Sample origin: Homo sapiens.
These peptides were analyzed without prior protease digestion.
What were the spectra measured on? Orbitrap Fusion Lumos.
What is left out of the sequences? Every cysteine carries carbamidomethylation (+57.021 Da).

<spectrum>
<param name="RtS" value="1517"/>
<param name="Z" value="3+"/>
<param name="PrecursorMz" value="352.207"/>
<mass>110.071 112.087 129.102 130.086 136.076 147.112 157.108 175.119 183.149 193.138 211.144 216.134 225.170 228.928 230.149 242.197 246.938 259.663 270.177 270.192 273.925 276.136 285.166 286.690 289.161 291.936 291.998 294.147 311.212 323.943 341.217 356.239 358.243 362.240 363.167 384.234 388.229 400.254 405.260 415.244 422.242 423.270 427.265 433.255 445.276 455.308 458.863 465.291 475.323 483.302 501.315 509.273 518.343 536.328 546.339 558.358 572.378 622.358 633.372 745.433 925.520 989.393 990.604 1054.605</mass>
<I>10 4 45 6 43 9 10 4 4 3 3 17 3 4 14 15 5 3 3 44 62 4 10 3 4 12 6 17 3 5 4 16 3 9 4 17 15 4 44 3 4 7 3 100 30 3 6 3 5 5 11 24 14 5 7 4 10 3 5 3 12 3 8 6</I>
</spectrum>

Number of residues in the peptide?
Residue count: 8.

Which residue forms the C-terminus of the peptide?
The residue is lysine (K).

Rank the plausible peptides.
RLYISKM(ox)K
Reliability: 99%

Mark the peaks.
imm(R-NH3)	112.09
y1-H2O	129.10
y1-NH3	130.09
imm(Y)	136.08
y1	147.11
int SK	216.13
y2-CH4SO	230.15
a2	242.20
b2	270.19
y2-H2O	276.14
y2	294.15
y3-CH4SO	358.24
int SKM(ox)	363.17
a3	405.26
b3-H2O	415.24
y3	422.24
b3	433.26
y4-CH4SO	445.28
y4	509.27
a4	518.34
b4	546.34
y5-CH4SO	558.36
y5	622.36
b5	633.37
p	1054.61
Probably co-isolated: RQVVPISKK, charge 3, m/z 352.23; its peaks: b2 285.17, y3 362.24, b3 384.23, y4 475.32, b4 483.30, y5 572.38